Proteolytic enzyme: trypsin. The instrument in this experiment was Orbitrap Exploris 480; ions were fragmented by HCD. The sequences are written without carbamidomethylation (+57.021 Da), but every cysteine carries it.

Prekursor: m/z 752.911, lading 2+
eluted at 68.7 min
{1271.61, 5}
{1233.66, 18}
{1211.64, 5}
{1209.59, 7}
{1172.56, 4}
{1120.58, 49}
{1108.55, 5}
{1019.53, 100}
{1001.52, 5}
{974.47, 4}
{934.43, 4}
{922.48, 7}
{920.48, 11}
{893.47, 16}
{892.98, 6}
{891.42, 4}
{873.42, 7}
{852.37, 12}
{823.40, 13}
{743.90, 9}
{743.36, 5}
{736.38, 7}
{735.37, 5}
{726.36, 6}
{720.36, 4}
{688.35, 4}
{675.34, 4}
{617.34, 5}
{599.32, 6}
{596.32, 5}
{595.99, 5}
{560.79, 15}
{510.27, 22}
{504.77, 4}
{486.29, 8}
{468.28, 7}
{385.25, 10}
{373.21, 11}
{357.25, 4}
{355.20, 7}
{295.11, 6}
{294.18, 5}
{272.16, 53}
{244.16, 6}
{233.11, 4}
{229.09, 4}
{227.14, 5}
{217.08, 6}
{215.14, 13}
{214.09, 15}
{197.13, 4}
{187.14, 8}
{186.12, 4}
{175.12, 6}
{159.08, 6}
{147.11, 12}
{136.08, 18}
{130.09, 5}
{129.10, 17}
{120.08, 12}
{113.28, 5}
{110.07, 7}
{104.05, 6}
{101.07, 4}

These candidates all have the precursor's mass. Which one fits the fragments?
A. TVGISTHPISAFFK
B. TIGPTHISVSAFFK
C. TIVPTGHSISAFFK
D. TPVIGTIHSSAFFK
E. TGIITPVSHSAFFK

E, that is, TGIITPVSHSAFFK. Matches among the b and y ions: 4 for A, 8 for B, 6 for C, 6 for D and 17 for E.

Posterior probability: 0.99
Fragment assignments: H immonium (110.07), F immonium (120.08), y_1-H2O (129.10), y_1-NH3 (130.09), y_1 (147.11), b_2 (159.08), IT-CO internal (187.14), PV internal (197.13), IT internal (215.14), a_3 (244.16), b_3 (272.16), y_2 (294.18), a_4 (357.25), b_4 (385.25), b_5-H2O (468.28), b_5 (486.29), y_9++ (510.27), y_10++ (560.79), y_5 (599.32), y_11++ (617.34), y_6 (736.38), y_7 (823.40), y_8 (922.48), y_9-H2O (1001.52), y_9 (1019.53), y_10 (1120.58), b_12 (1211.64), y_11 (1233.66)